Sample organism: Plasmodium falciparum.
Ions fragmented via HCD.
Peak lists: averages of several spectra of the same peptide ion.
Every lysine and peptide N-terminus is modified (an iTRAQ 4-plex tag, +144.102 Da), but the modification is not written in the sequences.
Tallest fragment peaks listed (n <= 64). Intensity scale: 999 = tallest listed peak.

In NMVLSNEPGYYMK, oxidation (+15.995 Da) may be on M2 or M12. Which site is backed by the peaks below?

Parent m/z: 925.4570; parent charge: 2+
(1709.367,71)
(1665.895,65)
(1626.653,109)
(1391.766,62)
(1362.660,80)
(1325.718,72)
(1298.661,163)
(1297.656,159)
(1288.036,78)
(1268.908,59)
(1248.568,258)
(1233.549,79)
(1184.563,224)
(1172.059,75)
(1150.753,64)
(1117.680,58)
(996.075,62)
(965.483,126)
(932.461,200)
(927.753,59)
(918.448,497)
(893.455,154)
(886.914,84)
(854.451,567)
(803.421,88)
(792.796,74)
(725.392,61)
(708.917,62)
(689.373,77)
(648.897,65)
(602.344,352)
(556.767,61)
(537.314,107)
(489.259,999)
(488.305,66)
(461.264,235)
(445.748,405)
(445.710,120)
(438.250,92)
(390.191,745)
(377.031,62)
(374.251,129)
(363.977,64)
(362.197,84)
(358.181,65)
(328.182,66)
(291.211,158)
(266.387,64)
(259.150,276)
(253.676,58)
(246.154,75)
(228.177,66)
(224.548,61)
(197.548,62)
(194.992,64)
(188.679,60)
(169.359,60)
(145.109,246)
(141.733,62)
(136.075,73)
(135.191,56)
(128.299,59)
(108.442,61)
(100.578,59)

Compatible with b2 at 390.191, b3 at 489.259 and y6 at 918.448: M12. Not compatible: M2. The modified site is M12, giving NMVLSNEPGYYM(ox)K.

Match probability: 0.99
Fragment ions: 136.075 = Y immonium, 145.109 = cleaved tag, 259.150 = b1, 291.211 = y1, 362.197 = a2, 374.251 = y2-CH4SO, 390.191 = b2, 438.250 = y2, 461.264 = a3, 489.259 = b3, 537.314 = y3-CH4SO, 602.344 = b4, 689.373 = b5, 803.421 = b6, 854.451 = y6-CH4SO, 893.455 = precursor-CH4SO++, 918.448 = y6, 932.461 = b7, 1184.563 = y9-CH4SO, 1248.568 = y9, 1297.656 = y10-CH4SO, 1298.661 = y10-CH4SO isotope